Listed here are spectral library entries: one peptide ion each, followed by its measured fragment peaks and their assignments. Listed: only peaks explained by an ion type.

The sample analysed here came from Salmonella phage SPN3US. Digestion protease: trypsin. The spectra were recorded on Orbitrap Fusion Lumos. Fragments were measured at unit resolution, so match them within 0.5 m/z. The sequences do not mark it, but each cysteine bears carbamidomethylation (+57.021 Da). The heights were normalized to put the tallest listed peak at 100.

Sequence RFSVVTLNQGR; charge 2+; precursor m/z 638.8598
120.11/26 imm F
129.06/64 a(1)
157.09/72 y(1)-H2O
175.18/100 y(1)
215.20/50 y(2)-NH3
232.12/20 y(2)
276.28/63 a(2)
360.20/31 y(3)
363.18/24 a(3)
391.26/19 b(3)
457.28/24 y(4)-NH3
473.31/20 b(4)-NH3
589.44/42 b(5)
629.75/96 parent-H2O++
688.40/23 y(6)
690.51/34 b(6)
786.47/40 b(7)-NH3
803.46/31 b(7)
917.50/36 b(8)
973.54/39 y(9)
1120.55/59 y(10)
1121.50/19 y(10) iso1
Probability: 99%

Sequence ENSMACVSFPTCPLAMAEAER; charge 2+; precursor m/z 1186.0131
175.16/48 y(1)
244.16/24 b(2)
313.13/65 b(3)-H2O
331.10/65 b(3)
357.19/17 y(3)-H2O
375.24/49 y(3)
444.13/71 b(4)-H2O
462.14/16 b(4)
504.18/26 y(4)
515.22/69 b(5)-H2O
533.18/32 b(5)
575.24/42 y(5)
675.20/19 b(6)-H2O
706.34/38 y(6)
775.28/17 b(7)-NH3
777.37/27 y(7)
778.30/14 y(7) iso1
987.45/72 y(9)
988.48/52 y(9) iso1
1147.51/15 y(10)
1345.52/100 y(12)
1492.54/16 y(13)
1493.56/16 y(13) iso1
Probability: 99%

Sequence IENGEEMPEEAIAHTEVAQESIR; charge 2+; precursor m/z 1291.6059
175.20/80 y(1)
357.19/39 b(3)
375.30/50 y(3)
376.27/17 y(3) iso1
414.22/16 b(4)
504.31/17 y(4)
526.23/26 b(5)-NH3
543.28/29 b(5)
632.22/30 y(5)
654.36/22 b(6)-H2O
655.34/24 b(6)-NH3
672.29/36 b(6)
673.23/18 b(6) iso1
703.43/76 y(6)
786.23/41 b(7)-NH3
802.49/31 y(7)
803.46/38 b(7)
890.52/90 y(16)++
931.49/61 y(8)
956.01/35 y(17)++
1020.51/17 y(18)++
1032.56/77 y(9)
1169.59/55 y(10)
1240.61/100 y(11)
1282.58/18 parent-H2O++
1353.65/16 y(12)
1424.71/19 y(13)
Probability: 99%

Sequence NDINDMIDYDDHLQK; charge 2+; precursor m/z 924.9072
110.08/18 imm H
147.11/18 y(1)
202.10/20 a(2)
212.12/12 b(2)-H2O
230.08/100 b(2)
257.18/11 y(2)-H2O
275.14/16 y(2)
325.10/13 b(3)-H2O
326.18/19 b(3)-NH3
343.16/61 b(3)
388.25/12 y(3)
525.25/24 y(4)
555.07/9 b(5)-NH3
572.11/18 b(5)
640.26/16 y(5)
755.22/11 y(6)
918.34/16 y(7)
1033.28/26 y(8)
1146.40/13 y(9)
Probability: 99%

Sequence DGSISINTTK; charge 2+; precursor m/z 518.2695
129.03/5 y(1)-H2O
145.10/8 a(2)
147.04/7 y(1)
155.04/8 b(2)-H2O
173.04/38 b(2)
230.12/3 y(2)-H2O
232.13/11 a(3)
242.10/21 b(3)-H2O
248.14/8 y(2)
260.06/29 b(3)
345.19/3 a(4)
349.27/9 y(3)
355.10/9 b(4)-H2O
423.20/9 y(8)-H2O++
442.12/2 b(5)-H2O
446.16/6 y(4)-NH3
463.21/17 y(4)
464.27/1 y(4) iso1
576.29/15 y(5)
645.25/8 y(6)-H2O
663.31/100 y(6)
664.27/9 y(6) iso1
776.36/25 y(7)
777.35/2 y(7) iso1
863.50/8 y(8)
Probability: 99%